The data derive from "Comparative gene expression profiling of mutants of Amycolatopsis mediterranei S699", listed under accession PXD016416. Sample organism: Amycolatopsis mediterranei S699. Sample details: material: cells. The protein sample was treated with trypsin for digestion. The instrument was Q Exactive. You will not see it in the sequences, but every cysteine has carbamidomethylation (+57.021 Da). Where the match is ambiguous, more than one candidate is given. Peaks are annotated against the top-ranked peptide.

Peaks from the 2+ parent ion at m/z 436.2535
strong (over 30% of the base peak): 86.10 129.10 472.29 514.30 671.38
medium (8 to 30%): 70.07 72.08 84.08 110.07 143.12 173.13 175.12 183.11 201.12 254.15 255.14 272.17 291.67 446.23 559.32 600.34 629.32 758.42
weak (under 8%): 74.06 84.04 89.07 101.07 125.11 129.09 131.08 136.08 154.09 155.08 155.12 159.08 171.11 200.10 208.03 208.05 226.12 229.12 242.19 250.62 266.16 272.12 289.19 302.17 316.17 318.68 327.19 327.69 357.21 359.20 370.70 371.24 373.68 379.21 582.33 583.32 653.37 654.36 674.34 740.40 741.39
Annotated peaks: y1 = 175.12, y2 = 272.17, y3 = 371.24, y4 = 472.29, y6 = 671.38, y7 = 758.42, b2 = 201.12, y2-NH3 = 255.14, y5-NH3 = 583.32, y5-H2O 2+ = 291.67, y6-H2O = 653.37, y6-NH3 = 654.36, y6-H2O 2+ = 327.19, y6-NH3 2+ = 327.69, y7-H2O = 740.40, y7-NH3 = 741.39, y7-H2O 2+ = 370.70, b2-H2O = 183.11, b3-H2O = 254.15, b6-H2O = 582.33, a2 = 173.13, int. SA-CO = 131.08, int. SA = 159.08, int. AQ = 200.10, imm P = 70.07, imm V = 72.08, imm T = 74.06, imm Q-NH3 = 84.04, imm L/I = 86.10, imm Q = 101.07
Leading candidate: LSAQTVPR 0.99
Modified residues: none | Bonds covered: 6 of 7 | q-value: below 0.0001 | Source protein: Peptidase M16 (RAM_05845, A0A9R0NSA7) | Species: Amycolatopsis mediterranei | Observed mass: 870.492 Da | Order not shown by the fragments: A3-Q4